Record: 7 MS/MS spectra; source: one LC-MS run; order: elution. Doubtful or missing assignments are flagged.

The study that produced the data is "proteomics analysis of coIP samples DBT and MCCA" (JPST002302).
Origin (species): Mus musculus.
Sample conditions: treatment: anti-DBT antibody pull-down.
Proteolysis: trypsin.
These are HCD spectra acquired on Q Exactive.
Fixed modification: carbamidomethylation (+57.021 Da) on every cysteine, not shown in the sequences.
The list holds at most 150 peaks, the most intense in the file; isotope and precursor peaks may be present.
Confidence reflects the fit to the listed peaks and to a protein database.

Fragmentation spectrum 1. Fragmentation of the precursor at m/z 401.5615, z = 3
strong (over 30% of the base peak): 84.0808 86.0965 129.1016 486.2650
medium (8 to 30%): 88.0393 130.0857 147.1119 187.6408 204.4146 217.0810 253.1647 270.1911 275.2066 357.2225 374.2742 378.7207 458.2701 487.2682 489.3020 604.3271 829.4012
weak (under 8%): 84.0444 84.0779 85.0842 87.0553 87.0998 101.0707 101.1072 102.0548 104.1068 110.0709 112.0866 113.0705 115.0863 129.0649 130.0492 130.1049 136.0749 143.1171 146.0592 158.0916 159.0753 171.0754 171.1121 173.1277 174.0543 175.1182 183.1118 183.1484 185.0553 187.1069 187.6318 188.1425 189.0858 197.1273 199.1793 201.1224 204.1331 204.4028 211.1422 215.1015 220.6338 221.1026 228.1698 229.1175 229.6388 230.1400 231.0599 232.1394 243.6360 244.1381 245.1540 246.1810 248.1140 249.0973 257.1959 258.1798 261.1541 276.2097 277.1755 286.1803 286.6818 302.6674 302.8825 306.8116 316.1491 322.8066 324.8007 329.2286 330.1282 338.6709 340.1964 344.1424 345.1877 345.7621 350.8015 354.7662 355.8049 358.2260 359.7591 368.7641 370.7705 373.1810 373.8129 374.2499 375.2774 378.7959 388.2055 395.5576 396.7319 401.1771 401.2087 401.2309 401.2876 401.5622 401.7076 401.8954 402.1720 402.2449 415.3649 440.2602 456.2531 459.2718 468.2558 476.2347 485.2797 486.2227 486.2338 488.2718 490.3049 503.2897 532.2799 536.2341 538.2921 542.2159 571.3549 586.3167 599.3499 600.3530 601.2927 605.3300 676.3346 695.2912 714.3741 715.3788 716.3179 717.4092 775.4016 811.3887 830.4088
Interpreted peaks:
86.10 L/I immonium
486.27 b4+
129.10 y1-H2O+
84.08 K-NH3 immonium
458.27 a4+
604.33 y5+
275.21 y2+
487.27 b4+ isotope
147.11 y1+
187.64 y3++
489.30 y4+
829.40 b7+
253.16 b2-NH3+
374.27 y3+
270.19 b2+
88.04 D immonium
130.09 y1-NH3+
217.08 internal SE
357.22 b3+
599.35 b5+
228.17 internal VK
243.64 b4++
714.37 b6+
605.33 y5+ isotope
245.15 y4++
189.09 internal SE-CO
257.20 y2-H2O+
112.09 R-NH3 immonium
84.04 E-H2O immonium
102.05 E immonium
87.10 L/I immonium isotope
201.12 internal ID-CO
459.27 a4+ isotope
586.32 y5-H2O+
231.06 internal DN[Deamidated]
258.18 y2-NH3+
830.41 b7+ isotope
571.35 a5+
229.12 internal ID
302.67 y5++
130.10 y1-H2O+ isotope
329.23 a3+
373.18 internal RSE
330.13 internal DN[Deamidated]V
244.14 internal RS
468.26 b4-H2O+
187.11 internal N[Deamidated]V-CO
188.14 y3++ isotope
811.39 b7-H2O+
490.30 y4+ isotope
715.38 b6+ isotope
401.90 precursor+++ isotope
101.11 K immonium
276.21 y2+ isotope
344.14 internal IDN[Deamidated]
401.56 precursor+++
600.35 b5+ isotope
85.08 K-NH3 immonium isotope
375.28 y3+ isotope
717.41 y6+
340.20 b3-NH3+
488.27 b4+ 2nd isotope
215.10 internal N[Deamidated]V
395.56 precursor-H2O+++
358.23 b3+ isotope
Match: LRSEIDN[Deamidated]VKK
Chance of being right: 0.99

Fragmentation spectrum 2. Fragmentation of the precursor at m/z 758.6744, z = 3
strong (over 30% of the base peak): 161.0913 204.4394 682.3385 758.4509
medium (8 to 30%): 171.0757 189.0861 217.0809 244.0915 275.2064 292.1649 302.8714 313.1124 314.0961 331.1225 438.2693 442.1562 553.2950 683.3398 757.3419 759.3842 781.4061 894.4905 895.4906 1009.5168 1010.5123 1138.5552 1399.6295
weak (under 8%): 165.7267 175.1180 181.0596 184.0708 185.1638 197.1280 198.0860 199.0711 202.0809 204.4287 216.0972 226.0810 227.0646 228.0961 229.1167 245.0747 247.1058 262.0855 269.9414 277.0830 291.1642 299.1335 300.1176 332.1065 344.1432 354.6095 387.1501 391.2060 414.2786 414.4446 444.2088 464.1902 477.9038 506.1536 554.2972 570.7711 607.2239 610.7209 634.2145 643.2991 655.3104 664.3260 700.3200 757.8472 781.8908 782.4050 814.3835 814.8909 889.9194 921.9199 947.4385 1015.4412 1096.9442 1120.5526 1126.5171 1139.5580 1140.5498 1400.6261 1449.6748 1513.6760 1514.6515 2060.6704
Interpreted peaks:
682.34 y5+
161.09 a2+
781.41 y6+
1138.56 y9+
894.49 y7+
438.27 y3+
1009.52 y8+
189.09 b2+
553.30 y4+
171.08 b2-H2O+
895.49 y7+ isotope
683.34 y5+ isotope
275.21 y2+
1010.51 y8+ isotope
331.12 internal NSE
1399.63 y11+
292.16 internal YK
217.08 internal SE
313.11 internal NSE-H2O
1513.68 y12+
216.10 internal SQ
782.41 y6+ isotope
1139.56 y9+ isotope
554.30 y4+ isotope
664.33 y5-H2O+
199.07 internal SE-H2O
300.12 b3-NH3+
229.12 internal DL
921.92 y15++
643.30 y10++
262.09 internal NM[Oxidation]
198.09 internal SQ-H2O
700.32 y11++
1400.63 y11+ isotope
344.14 internal VED
1449.67 y12-CH4SO+
506.15 internal NM[Oxidation]Q[Deamidated]D
202.08 internal NS
1120.55 y9-H2O+
444.21 internal NSEL
245.07 internal Q[Deamidated]D
184.07 internal NS-H2O
277.08 internal M[Oxidation]Q[Deamidated]
299.13 b3-H2O+
391.21 y6++
889.92 y15-CH4SO++
Match: TSQNSELNNM[Oxidation]Q[Deamidated]DLVEDYKK via the M+1 peak
Chance of being right: 0.35
Competing matches: TSQN[Deamidated]SELNNM[Oxidation]Q[Deamidated]DLVEDYKK [0.30]; TSQ[Deamidated]NSELNNM[Oxidation]Q[Deamidated]DLVEDYKK [0.15]; TSQNSELN[Deamidated]NM[Oxidation]Q[Deamidated]DLVEDYKK [0.10]

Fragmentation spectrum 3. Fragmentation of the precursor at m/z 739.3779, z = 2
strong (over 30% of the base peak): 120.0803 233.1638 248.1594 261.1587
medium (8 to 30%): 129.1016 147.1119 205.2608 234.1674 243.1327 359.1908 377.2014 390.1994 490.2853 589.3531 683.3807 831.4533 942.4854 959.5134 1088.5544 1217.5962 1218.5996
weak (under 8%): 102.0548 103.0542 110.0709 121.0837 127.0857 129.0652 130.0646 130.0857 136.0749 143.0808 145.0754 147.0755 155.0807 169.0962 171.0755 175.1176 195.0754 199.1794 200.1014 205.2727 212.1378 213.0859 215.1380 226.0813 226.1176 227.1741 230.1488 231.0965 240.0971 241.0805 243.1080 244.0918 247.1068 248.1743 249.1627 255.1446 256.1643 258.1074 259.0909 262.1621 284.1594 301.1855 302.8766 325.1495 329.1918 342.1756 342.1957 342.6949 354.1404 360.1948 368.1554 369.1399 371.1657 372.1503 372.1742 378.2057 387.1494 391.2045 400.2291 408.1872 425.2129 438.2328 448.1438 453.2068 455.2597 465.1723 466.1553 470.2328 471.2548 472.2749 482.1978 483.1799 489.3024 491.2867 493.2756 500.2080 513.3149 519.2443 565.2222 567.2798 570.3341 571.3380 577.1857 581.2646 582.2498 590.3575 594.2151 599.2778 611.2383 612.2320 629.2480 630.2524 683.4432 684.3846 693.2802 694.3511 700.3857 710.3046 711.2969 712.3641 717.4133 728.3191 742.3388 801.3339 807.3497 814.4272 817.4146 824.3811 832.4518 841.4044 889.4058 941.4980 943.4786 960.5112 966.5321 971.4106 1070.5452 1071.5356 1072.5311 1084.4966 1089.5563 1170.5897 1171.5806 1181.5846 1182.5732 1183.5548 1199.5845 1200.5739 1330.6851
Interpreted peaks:
233.16 a2+
120.08 F immonium
261.16 b2+
248.16 y2+
490.29 y4+
1217.60 y10+
359.19 y3-H2O+
1088.55 y9+
831.45 y7+
377.20 y3+
147.11 y1+
589.35 y5+
129.10 y1-H2O+
1218.60 y10+ isotope
234.17 a2+ isotope
243.13 internal LE
959.51 y8+
390.20 b3+
942.49 y8-NH3+
243.11 internal QN
130.09 y1-NH3+
241.08 internal EQ[Deamidated]-H2O
230.15 y2-H2O+
1089.56 y9+ isotope
215.14 internal LE-CO
832.45 y7+ isotope
1199.58 y10-H2O+
717.41 y6+
102.05 E immonium
258.11 internal Q[Deamidated]Q
369.14 internal EQ[Deamidated]Q-H2O
1070.55 y9-H2O+
262.16 b2+ isotope
491.29 y4+ isotope
259.09 internal EQ[Deamidated]
1071.54 y9-NH3+
371.17 internal QNQ
121.08 F immonium isotope
960.51 y8+ isotope
342.18 internal NQV
700.39 y6-NH3+
213.09 internal Q[Deamidated]T-H2O
814.43 y7-NH3+
231.10 internal Q[Deamidated]T
372.17 internal LEQ[Deamidated]
360.19 y3-H2O+ isotope
500.21 internal Q[Deamidated]QNQ
519.24 b4+
387.15 internal EQ[Deamidated]Q
472.27 y4-H2O+
455.26 internal NQVL
1330.69 y11+
590.36 y5+ isotope
471.25 y8-H2O++
941.50 y8-H2O+
372.15 internal Q[Deamidated]QN
470.23 internal QNQV
1072.53 y9-NH3+ isotope
249.16 y2+ isotope
391.20 b3+ isotope
889.41 b7+
378.21 y3+ isotope
Match: FLEQ[Deamidated]QNQVLQ[Deamidated]TK
Chance of being right: 0.99

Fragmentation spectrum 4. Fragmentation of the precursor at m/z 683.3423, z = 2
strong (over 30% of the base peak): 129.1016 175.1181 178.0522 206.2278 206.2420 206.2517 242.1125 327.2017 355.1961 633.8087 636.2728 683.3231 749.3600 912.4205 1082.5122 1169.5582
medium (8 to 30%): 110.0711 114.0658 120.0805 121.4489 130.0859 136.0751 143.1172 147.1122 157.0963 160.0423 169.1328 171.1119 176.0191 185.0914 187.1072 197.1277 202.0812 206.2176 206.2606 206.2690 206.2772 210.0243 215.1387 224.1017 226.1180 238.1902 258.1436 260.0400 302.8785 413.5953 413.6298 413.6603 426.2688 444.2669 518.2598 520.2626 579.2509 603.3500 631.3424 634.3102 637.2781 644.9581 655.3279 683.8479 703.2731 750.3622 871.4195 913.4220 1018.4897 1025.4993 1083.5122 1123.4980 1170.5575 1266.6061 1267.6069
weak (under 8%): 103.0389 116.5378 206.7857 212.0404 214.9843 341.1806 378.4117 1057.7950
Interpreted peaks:
912.42 y7+
636.27 y5+
1169.56 y10+
749.36 y6+
633.81 y11++
175.12 y1+
355.20 internal PSGL
242.11 internal PSG
913.42 y7+ isotope
169.13 a2+
136.08 Y immonium
1170.56 y10+ isotope
197.13 b2+
258.14 internal SGL
637.28 y5+ isotope
1266.61 y11+
750.36 y6+ isotope
518.26 internal PSGLY
634.31 y11++ isotope
224.10 internal PSG-H2O
1025.50 y8+
579.25 y4+
1267.61 y11+ isotope
631.34 internal PSGLYL
341.18 b4+
Match: VPSGLYLGTCE[Methyl]R
Chance of being right: 0.90

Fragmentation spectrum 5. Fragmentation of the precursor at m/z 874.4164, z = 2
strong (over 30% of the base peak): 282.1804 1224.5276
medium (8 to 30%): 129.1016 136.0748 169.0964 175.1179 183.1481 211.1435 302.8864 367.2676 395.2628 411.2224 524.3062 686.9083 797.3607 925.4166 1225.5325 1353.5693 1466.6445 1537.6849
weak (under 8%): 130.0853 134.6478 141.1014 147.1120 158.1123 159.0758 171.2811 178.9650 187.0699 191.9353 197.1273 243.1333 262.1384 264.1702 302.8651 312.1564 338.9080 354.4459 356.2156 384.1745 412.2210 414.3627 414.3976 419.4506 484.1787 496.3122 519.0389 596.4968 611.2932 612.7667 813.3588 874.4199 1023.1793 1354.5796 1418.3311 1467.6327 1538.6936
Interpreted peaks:
1224.53 y10+
282.18 b3+
1225.53 y10+ isotope
411.22 internal PAIE
1353.57 y11+
211.14 b2+
169.10 internal PA
925.42 y7+
183.15 a2+
1537.68 y13+
524.31 b5+
136.07 Y immonium
1466.64 y12+
367.27 a4+
395.26 b4+
175.12 y1+
797.36 y6+
1354.58 y11+ isotope
496.31 a5+
611.29 y4+
1538.69 y13+ isotope
612.77 y10++
141.10 internal PA-CO
243.13 internal IE
874.42 precursor++
159.08 internal GQ[Deamidated]-CO
264.17 b3-H2O+
187.07 internal GQ[Deamidated]
Match: LPAIEPSDQGQ[Deamidated]YLCR
Chance of being right: 0.95

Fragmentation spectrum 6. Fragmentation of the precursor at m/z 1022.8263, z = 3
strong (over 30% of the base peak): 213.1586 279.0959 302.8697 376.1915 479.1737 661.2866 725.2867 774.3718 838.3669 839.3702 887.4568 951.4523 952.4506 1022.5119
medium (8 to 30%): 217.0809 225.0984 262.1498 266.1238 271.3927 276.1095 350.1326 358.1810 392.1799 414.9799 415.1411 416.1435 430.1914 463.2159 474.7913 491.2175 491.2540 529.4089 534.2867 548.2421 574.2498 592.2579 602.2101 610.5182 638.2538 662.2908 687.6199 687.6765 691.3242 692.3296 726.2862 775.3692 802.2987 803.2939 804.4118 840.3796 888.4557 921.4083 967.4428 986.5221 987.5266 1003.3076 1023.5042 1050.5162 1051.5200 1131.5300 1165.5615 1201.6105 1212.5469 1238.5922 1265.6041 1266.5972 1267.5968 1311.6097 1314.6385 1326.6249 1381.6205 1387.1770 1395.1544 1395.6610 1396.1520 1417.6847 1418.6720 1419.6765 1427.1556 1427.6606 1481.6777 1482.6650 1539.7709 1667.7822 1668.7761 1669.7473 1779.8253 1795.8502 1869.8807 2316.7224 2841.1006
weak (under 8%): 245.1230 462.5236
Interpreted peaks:
725.29 y6+
951.45 y8+
838.37 y7+
213.16 b2+
774.37 y7-CH4SO+
887.46 y8-CH4SO+
661.29 y6-CH4SO+
952.45 y8+ isotope
479.17 internal YDAE
279.10 internal YD
376.19 y3+
839.37 y7+ isotope
1050.52 y9+
1668.78 y15+ isotope
775.37 y7-CH4SO+ isotope
1667.78 y15+
691.32 b6+
491.22 y4+
888.46 y8-CH4SO+ isotope
662.29 y6-CH4SO+ isotope
392.18 internal LYD
262.15 y2+
1131.53 y20++
726.29 y6+ isotope
217.08 internal SQ[Deamidated]
1395.66 y25-CH4SO++ isotope
1395.15 y25-CH4SO++
350.13 internal YDA
1417.68 y13-CH4SO+
986.52 y9-CH4SO+
1265.60 y11+
1481.68 y13+
1051.52 y9+ isotope
463.22 internal LYDA
638.25 y5+
1427.16 y25++
692.33 b6+ isotope
1396.15 y25-CH4SO++ 2nd isotope
1201.61 y11-CH4SO+
1427.66 y25++ isotope
266.12 internal HQ
804.41 b7+
1795.85 y16+
1266.60 y11+ isotope
987.53 y9-CH4SO+ isotope
1267.60 y11+ 2nd isotope
358.18 y3-H2O+
840.38 y7+ 2nd isotope
430.19 internal DTNV
245.12 y2-NH3+
Match: VLYDAEISQ[Deamidated]IHQSVTDTNVILSM[Oxidation]DNSR via the M+1 peak
Chance of being right: 0.75
Competing matches: VLYDAEISQIHQSVTDTN[Deamidated]VILSM[Oxidation]DNSR via the M+1 peak [0.15]

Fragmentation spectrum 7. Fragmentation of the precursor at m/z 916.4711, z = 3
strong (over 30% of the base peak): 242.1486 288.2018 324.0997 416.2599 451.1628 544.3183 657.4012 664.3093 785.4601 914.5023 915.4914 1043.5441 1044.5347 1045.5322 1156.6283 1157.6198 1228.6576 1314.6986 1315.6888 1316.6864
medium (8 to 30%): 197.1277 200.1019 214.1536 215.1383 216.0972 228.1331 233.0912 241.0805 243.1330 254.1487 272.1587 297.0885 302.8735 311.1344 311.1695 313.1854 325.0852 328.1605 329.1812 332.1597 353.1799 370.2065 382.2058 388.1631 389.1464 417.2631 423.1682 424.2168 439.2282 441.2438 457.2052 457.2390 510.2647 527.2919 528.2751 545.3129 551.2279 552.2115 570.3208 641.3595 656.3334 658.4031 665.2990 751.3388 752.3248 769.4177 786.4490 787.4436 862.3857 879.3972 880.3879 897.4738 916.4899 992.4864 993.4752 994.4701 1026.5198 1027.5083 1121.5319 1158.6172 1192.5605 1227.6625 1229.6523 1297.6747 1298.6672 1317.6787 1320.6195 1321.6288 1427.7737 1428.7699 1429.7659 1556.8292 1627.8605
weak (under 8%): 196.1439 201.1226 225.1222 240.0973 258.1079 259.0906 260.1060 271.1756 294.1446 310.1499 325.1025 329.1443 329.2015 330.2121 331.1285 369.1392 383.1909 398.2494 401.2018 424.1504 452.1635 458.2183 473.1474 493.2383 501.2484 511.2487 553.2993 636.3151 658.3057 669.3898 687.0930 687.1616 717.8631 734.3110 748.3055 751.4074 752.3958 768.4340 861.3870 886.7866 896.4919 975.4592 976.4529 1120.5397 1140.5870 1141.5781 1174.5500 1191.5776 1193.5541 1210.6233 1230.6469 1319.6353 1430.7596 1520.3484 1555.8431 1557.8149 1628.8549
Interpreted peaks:
544.32 y4+
1043.54 y8+
1314.70 y11+
914.50 y7+
416.26 y3+
657.40 y5+
288.20 y2+
1156.63 y9+
324.10 b2+
664.31 b5+
785.46 y6+
1228.66 y10+ isotope
242.15 internal QL
1227.66 y10+
200.10 internal QA
329.18 internal QLS
1428.77 y12+ isotope
879.40 b7+
992.49 b8+
551.23 b4+
243.13 internal Q[Deamidated]I
1229.65 y10+ 2nd isotope
1427.77 y12+
1429.77 y12+ 2nd isotope
658.40 y5+ isotope
216.10 internal SQ
423.17 b3+
311.17 internal QLS-H2O
1297.67 y11-NH3+
388.16 internal CVQ
1026.52 y8-NH3+
457.24 internal QLSQ
441.24 internal QIQA
241.08 internal EE-H2O
1320.62 b11+
370.21 internal QIQ
254.15 internal ISA-H2O
417.26 y3+ isotope
751.34 b6+
214.15 internal QL-CO
228.13 internal VQ
1556.83 y13+
313.19 internal IQA
215.14 internal Q[Deamidated]I-CO
1298.67 y11-NH3+ isotope
897.47 y7-NH3+
527.29 y4-NH3+
272.16 internal ISA
1627.86 y14+
1321.63 b11+ isotope
271.18 y2-NH3+
259.09 internal EE
636.32 a5+
861.39 b7-H2O+
896.49 y7-H2O+
1120.54 b9+
1430.76 y12+ 3rd isotope
240.10 internal EQ-H2O
975.46 b8-NH3+
201.12 internal LS
501.25 internal CVQL
329.20 y5++
1191.58 b10+
768.43 y6-NH3+
325.10 b2+ isotope
329.14 internal QAQ[Deamidated]
734.31 b6-NH3+
398.25 y3-H2O+
401.20 internal AQ[Deamidated]IS
258.11 internal EQ
1174.55 b10-NH3+
1230.65 y10+ 3rd isotope
1628.85 y14+ isotope
260.11 internal CV
Match: YCVQLSQIQAQ[Deamidated]ISALEEQLQQIR
Chance of being right: 0.65
Competing matches: YCVQLSQIQ[Deamidated]AQISALEEQLQQIR [0.20]